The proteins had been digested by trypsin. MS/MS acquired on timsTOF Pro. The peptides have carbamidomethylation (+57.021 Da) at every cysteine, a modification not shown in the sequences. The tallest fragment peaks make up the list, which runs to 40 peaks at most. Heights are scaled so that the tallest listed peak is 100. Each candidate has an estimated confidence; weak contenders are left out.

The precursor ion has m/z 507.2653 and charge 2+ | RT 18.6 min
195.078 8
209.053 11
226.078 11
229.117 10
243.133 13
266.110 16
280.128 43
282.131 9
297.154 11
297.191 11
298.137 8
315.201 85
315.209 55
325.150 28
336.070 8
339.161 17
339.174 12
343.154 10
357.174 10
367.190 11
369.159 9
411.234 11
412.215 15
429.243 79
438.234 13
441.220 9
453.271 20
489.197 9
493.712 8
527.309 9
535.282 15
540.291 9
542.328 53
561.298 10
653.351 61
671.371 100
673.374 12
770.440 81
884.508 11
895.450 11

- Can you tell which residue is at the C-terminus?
  Lysine, i.e. K.

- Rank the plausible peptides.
  1) ENVELNPAK, probability 99%

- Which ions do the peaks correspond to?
  229.117 [VE internal]; 243.133 [EL internal]; 297.191 [y3-H2O]; 315.201 [y3]; 325.150 [b3-H2O]; 357.174 [ELN internal]; 411.234 [y4-H2O]; 412.215 [y4-NH3]; 429.243 [y4]; 542.328 [y5]; 653.351 [y6-H2O]; 671.371 [y6]; 770.440 [y7]

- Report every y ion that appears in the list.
  y3, y4, y5, y6 and y7.

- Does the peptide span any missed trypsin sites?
  Zero missed sites.

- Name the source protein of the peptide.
  Complement C3-like (LOC113097363, A0A6P6PBH0, Carassius auratus), residues 932 to 940.

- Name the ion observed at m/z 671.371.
  m/z 671.371, ion y6, the last 6 residues (ELNPAK), charge 1+.